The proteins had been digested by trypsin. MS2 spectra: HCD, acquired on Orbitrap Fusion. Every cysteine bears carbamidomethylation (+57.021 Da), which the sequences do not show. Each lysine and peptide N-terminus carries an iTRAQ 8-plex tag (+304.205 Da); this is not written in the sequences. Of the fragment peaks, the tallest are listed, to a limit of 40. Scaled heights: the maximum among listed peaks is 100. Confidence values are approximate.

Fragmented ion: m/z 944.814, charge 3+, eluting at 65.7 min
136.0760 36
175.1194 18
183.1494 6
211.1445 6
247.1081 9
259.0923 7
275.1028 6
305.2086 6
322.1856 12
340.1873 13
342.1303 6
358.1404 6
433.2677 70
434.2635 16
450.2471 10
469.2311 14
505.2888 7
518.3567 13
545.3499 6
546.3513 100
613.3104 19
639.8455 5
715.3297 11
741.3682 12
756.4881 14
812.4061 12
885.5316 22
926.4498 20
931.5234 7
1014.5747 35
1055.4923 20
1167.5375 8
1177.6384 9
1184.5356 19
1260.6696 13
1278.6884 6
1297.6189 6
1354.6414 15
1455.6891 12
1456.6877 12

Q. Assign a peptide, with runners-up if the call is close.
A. QIPLEEYTVTGLEENAQYQFR [very high]

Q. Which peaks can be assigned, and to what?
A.
Y immonium 136.0760
y1 175.1194
IP-CO internal 183.1494
IP internal 211.1445
EE internal 259.0923
y2 322.1856
PLE internal 340.1873
b1 433.2677
y3 450.2471
PLEE internal 469.2311
a2 518.3567
b2 546.3513
y4 613.3104
y5 741.3682
b4 756.4881
y6 812.4061
b5 885.5316
y7 926.4498
b6 1014.5747
y8 1055.4923
b7 1177.6384
y9 1184.5356
b8-H2O 1260.6696
b8 1278.6884
y10 1297.6189
y11 1354.6414
y12 1455.6891
y12 iso1 1456.6877

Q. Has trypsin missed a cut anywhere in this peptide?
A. No.